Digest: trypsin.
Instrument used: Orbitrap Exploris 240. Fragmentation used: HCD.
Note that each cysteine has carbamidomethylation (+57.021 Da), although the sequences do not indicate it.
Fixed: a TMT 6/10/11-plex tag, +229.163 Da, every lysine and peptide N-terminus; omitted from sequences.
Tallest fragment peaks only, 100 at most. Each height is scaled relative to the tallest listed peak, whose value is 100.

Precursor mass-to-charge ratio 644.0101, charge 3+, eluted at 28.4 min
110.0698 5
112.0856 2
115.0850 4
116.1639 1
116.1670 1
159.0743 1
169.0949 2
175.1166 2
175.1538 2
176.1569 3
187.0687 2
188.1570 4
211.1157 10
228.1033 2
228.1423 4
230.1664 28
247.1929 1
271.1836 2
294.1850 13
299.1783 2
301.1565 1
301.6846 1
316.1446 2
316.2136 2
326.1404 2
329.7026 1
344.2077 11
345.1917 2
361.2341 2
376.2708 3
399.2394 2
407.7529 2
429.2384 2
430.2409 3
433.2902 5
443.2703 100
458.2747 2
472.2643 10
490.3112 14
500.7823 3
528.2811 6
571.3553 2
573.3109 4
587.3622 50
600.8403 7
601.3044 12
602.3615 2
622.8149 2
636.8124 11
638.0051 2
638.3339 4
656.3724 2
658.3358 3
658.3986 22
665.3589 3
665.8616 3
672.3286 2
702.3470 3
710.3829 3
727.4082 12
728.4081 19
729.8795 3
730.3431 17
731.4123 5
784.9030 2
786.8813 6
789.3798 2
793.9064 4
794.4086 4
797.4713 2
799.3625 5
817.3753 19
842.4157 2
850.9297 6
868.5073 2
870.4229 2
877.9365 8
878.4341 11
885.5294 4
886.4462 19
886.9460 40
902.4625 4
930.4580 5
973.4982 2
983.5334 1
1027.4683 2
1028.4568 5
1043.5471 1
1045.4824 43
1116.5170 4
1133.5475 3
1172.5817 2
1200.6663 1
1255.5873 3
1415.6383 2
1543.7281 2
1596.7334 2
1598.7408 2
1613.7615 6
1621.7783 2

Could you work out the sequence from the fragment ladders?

The uncharged mass of the precursor at m/z 644.0101 (3+) is 1929.008 Da.

y series read C-terminus first; origin at water plus a proton (19.018):
y1 376.2708: +357.2530 = K(+229.16)
y2 433.2902: +57.0194 = G
y3 490.3112: +57.0210 = G
y4 587.3622: +97.0510 = P
y5 658.3986: +71.0364 = A
y7 885.5294: +227.1308 = maybe A + R, or L/I + N, or Q + V; order not shown
y? 1200.6663: +315.1369 = maybe E + W; order not shown
MH+ exceeds the last y ion by 729.35, corresponding to residues left unassigned

b ions read from the N-terminal end; the starting point is a proton (1.007):
b1 344.2077: +343.2004 = N with the terminal +229.16
b2 472.2643: +128.0566 = Q
b3 601.3044: +129.0401 = E
b4 730.3431: +129.0387 = E
b5 817.3753: +87.0322 = S
b6 930.4580: +113.0827 = L/I
b7 1045.4824: +115.0244 = D
b8 1116.5170: +71.0346 = A

From b 1116.5170, y 658.3986 and the neutral mass: 156.11 = R

Sequence matched: NQEESIDARAPGGK (theoretical mass 1929.032 Da). The steps do not tell L from I, so the letters chosen there are not shown by the ladders.

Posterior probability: 0.99
Annotation:
443.2703: y_7^2
587.3622: y_4
1045.4824: b_7
230.1664: intact tag
658.3986: y_5
817.3753: b_5
730.3431: b_4
490.3112: y_3
294.1850: y_4^2
601.3044: b_3
636.8124: b_9^2
344.2077: b_1
472.2643: b_2
600.8403: y_10^2
930.4580: b_6
799.3625: b_5-H2O
433.2902: y_2
1028.4568: b_7-NH3
794.4086: y_13^2 M+1
573.3109: a_3
638.3339: prec-NH3^3
228.1423: int(AR)
1116.5170: b_8
902.4625: a_6
885.5294: y_7
793.9064: y_13^2
702.3470: a_4
665.8616: y_11^2 M+1
1255.5873: b_9-NH3
729.8795: y_12^2
376.2708: y_1
665.3589: y_11^2
500.7823: y_8^2
407.7529: y_6^2
789.3798: a_5
112.0856: immonium R-NH3
299.1783: int(ARA)
784.9030: y_13-H2O^2
797.4713: y_6-NH3
868.5073: y_7-NH3
1027.4683: b_7-H2O
187.0687: int(DA)
316.1446: int(SID)
316.2136: a_1
399.2394: y_6-NH3^2
672.3286: b_10^2
169.0949: int(AP)
638.0051: prec-H2O^3
159.0743: int(DA-CO)
329.7026: y_5^2
983.5334: y_8-NH3
1200.6663: y_10